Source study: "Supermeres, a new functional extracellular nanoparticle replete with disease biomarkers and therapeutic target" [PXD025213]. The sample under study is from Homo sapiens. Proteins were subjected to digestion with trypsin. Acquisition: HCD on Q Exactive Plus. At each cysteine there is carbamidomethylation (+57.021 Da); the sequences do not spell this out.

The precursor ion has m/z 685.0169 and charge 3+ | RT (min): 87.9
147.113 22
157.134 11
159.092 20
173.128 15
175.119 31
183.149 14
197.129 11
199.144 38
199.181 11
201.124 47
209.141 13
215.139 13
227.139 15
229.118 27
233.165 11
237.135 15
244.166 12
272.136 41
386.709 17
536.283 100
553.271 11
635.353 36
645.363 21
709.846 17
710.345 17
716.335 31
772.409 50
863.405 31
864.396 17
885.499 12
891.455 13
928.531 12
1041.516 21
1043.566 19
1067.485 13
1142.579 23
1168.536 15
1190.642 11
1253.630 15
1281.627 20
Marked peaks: 175.12 is y1, 197.13 is int VP, 209.14 is int HV-CO, 215.14 is int TI, 237.14 is int HV, 272.14 is b2, 386.71 is y6++, 536.28 is y4, 553.27 is b5, 635.35 is y5, 709.85 is b12++, 710.35 is b12++ isotope, 716.34 is b6, 772.41 is y6, 863.41 is b7, 885.50 is y7, 891.46 is y15++, 1043.57 is y9, 1067.49 is b9, 1168.54 is b10, 1190.64 is y10, 1253.63 is a11, 1281.63 is b11
Likeliest peptide: RDPPSYFFGTIHVPYTR (confident)
Modifications: none
Chemical formula: C97H137N25O25
Calculated mass: 2052.0217 Da
Precursor mass error: +3.5 ppm
Matched intensity: 62%
Taxon: Homo sapiens
Residues whose order the peaks leave open: R1-D2, P3-S5, P14-T16